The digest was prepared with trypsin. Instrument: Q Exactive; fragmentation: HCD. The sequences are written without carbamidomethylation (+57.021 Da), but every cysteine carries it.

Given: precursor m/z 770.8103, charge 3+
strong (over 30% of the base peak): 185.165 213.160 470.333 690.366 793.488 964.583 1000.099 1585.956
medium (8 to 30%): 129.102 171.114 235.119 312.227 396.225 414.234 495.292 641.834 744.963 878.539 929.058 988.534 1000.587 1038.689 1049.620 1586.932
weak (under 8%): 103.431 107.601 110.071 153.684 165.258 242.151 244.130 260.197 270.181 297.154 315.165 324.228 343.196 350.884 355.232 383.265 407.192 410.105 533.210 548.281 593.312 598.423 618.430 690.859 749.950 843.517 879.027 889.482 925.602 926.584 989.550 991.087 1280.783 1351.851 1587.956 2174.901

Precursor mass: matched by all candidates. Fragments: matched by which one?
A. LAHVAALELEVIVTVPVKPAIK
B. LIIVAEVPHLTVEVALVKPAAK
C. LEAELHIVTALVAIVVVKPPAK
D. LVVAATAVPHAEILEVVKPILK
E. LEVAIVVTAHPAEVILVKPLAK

Choose D, LVVAATAVPHAEILEVVKPILK.

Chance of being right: 0.99
Fragment assignments: 110.07 -> imm H, 129.10 -> y1-H2O, 171.11 -> internal VA, 185.17 -> a2, 213.16 -> b2, 235.12 -> internal PH, 242.15 -> internal VAA, 244.13 -> internal AAT, 260.20 -> y2, 270.18 -> internal VVA, 312.23 -> b3, 315.17 -> internal AATA, 324.23 -> internal PIL, 343.20 -> internal VAAT, 383.27 -> b4, 470.33 -> y4, 548.28 -> internal PHAEI, 598.42 -> y5, 744.96 -> y13++, 793.49 -> y14++, 878.54 -> y16++, 925.60 -> y8, 929.06 -> y17++, 964.58 -> y18++, 991.09 -> y19-H2O++, 1000.10 -> y19++, 1038.69 -> y9, 1049.62 -> y20++, 1351.85 -> y12, 1585.96 -> y14